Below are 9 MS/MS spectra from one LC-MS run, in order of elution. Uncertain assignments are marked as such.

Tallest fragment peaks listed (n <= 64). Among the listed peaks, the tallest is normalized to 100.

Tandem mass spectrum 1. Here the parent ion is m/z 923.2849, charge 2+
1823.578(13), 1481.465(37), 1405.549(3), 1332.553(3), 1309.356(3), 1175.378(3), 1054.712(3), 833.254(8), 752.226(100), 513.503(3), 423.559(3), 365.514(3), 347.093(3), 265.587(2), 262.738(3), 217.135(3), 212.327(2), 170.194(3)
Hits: none found
Precursor neutral mass: 1844.555 Da

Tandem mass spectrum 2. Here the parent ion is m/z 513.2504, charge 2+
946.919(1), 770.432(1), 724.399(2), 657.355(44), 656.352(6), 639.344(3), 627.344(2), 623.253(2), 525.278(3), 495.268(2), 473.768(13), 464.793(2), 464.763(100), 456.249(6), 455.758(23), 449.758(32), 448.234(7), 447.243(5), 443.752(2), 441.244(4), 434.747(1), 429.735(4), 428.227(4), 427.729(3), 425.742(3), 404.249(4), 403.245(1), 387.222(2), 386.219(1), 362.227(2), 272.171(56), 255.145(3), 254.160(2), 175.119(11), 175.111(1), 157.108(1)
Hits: unassigned
Precursor neutral mass: 1024.486 Da

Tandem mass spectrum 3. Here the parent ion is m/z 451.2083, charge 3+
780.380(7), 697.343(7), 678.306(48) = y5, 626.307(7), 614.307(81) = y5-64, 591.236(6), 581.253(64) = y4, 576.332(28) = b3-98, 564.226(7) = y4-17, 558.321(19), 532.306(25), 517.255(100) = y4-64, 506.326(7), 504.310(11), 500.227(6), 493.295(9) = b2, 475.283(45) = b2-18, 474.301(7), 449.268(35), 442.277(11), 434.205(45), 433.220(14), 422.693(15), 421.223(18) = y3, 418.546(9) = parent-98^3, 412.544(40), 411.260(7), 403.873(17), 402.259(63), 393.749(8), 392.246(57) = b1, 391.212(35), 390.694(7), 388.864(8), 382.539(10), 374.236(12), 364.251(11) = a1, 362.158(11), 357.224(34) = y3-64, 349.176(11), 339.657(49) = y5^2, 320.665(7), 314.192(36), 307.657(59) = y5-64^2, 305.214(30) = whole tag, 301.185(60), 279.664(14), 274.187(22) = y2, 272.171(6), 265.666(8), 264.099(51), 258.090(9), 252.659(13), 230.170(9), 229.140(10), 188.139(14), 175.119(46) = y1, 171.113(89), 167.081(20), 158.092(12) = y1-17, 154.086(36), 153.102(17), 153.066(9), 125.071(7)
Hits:
#1 [TMTpro]-STT[Phospho]PC[Carbamidomethyl]M[Oxidation]VR	90%
#2 [TMTpro]-ST[Phospho]TPC[Carbamidomethyl]M[Oxidation]VR	5%
The peaks do not settle the modification site.
Calculated monoisotopic mass: 1350.5998 Da; Bond coverage: 7 of 7; Precursor neutral mass: 1350.603 Da

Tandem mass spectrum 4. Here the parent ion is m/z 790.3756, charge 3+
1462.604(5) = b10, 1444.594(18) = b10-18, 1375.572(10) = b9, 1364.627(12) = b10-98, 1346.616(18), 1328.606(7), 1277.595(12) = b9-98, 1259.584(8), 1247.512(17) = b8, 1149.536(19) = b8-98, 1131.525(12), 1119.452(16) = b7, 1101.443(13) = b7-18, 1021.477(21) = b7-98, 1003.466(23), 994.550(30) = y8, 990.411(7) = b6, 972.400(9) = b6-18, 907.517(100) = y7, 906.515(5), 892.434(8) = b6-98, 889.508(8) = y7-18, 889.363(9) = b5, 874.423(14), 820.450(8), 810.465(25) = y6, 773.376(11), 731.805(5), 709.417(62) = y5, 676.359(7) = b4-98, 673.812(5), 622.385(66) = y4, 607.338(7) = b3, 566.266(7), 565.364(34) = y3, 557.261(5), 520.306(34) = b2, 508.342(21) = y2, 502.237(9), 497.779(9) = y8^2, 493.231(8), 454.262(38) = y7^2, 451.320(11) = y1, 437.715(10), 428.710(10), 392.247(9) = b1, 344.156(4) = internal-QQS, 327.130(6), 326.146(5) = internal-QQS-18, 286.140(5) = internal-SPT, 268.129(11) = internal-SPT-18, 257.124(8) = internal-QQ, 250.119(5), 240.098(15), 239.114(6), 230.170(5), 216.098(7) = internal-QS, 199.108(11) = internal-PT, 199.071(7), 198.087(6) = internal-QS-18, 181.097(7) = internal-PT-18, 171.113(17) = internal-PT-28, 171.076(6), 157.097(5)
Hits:
#1 [TMTpro]-SQSS[Phospho]DTEQQSPTSGGGK[TMTpro]	90%
#2 [TMTpro]-SQS[Phospho]SDTEQQSPTSGGGK[TMTpro]	5%
The peaks do not settle the modification site.
Calculated monoisotopic mass: 2368.1041 Da; Bond coverage: 15 of 16; Precursor neutral mass: 2368.105 Da

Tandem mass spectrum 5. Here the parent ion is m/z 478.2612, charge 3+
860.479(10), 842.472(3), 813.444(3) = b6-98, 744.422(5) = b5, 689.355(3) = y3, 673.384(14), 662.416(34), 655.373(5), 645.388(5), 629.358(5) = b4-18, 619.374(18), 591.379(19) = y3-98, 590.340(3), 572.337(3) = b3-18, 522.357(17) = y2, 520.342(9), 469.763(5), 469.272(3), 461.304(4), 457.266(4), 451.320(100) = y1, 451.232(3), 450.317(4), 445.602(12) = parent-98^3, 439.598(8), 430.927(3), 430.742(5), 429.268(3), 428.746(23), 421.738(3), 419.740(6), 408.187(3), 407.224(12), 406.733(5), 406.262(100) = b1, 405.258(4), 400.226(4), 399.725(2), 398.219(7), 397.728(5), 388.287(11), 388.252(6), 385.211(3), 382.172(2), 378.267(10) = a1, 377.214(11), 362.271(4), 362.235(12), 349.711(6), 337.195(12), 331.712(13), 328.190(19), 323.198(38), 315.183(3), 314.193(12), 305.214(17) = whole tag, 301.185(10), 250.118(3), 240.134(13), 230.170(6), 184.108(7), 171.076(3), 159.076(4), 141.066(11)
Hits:
#1 [TMTpro]-TPSGPS[Phospho]AK[TMTpro]	85%
Calculated monoisotopic mass: 1431.7620 Da; Bond coverage: 4 of 7; Precursor neutral mass: 1431.762 Da

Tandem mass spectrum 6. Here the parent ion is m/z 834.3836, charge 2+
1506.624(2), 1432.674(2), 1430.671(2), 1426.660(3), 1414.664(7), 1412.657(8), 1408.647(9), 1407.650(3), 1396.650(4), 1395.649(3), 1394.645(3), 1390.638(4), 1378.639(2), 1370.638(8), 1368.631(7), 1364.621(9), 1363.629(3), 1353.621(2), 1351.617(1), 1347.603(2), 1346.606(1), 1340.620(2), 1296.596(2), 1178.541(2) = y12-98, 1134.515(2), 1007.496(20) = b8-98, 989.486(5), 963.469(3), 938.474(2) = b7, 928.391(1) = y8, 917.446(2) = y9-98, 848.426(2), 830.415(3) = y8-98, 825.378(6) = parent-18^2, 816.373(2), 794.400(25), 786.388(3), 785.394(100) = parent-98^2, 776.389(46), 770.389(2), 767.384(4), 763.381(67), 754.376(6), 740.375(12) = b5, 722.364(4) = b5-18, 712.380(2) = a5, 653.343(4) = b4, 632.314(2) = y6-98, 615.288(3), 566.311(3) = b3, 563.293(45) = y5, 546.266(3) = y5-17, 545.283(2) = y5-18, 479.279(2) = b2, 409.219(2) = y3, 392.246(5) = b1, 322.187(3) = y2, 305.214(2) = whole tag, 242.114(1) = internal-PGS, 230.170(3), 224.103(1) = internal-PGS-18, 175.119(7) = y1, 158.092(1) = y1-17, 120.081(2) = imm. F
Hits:
#1 [TMTpro]-SSSSSPTS[Phospho]PGSFR	99%
Calculated monoisotopic mass: 1666.7524 Da; Bond coverage: 10 of 12; Precursor neutral mass: 1666.753 Da

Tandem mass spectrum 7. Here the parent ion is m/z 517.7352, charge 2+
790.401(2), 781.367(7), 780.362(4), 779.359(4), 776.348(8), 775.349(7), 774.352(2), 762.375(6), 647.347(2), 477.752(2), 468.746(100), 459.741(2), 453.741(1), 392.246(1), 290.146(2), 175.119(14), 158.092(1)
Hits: no reliable match
Precursor neutral mass: 1033.456 Da

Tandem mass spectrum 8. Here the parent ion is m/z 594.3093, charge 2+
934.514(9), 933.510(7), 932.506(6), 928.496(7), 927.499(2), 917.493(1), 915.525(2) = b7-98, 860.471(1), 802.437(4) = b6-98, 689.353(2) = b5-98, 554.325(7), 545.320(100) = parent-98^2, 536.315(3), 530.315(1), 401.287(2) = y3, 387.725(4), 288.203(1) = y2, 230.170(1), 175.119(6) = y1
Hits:
#1 [TMTpro]-GNS[Phospho]GSLIR	35%
#2 [TMTpro]-GNSGS[Phospho]LIR	30%
The peaks do not settle the modification site.
Precursor neutral mass: 1186.604 Da

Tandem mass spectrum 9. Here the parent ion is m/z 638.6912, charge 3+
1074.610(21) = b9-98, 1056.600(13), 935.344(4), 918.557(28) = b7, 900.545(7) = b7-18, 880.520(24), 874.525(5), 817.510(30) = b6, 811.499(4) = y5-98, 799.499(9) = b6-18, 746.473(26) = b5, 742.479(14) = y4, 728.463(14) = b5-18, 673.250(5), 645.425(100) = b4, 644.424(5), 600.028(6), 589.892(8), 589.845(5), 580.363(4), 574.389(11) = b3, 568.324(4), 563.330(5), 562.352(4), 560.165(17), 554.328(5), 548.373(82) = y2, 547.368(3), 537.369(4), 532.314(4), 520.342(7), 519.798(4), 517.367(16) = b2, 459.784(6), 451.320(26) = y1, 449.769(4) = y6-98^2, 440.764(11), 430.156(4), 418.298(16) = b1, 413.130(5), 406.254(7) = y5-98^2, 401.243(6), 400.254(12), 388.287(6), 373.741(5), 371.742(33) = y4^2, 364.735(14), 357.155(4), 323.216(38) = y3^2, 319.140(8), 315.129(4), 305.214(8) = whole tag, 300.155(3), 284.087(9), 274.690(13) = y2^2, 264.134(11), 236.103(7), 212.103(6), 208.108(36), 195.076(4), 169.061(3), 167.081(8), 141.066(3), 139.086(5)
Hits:
#1 [TMTpro]-LVGATATSS[Phospho]PPPK[TMTpro]	98%
Calculated monoisotopic mass: 1913.0520 Da; Bond coverage: 11 of 12; Precursor neutral mass: 1913.052 Da

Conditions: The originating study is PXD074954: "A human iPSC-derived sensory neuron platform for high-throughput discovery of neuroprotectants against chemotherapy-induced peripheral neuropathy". The biological source of the sample is Homo sapiens. Recorded for this sample: run type: fraction series; extract: Fe-NTA phosphopeptide enrichment; fraction: 11. Digestion enzyme: trypsin. The peptide ions were fragmented by HCD; the mass spectrometer was Orbitrap Ascend.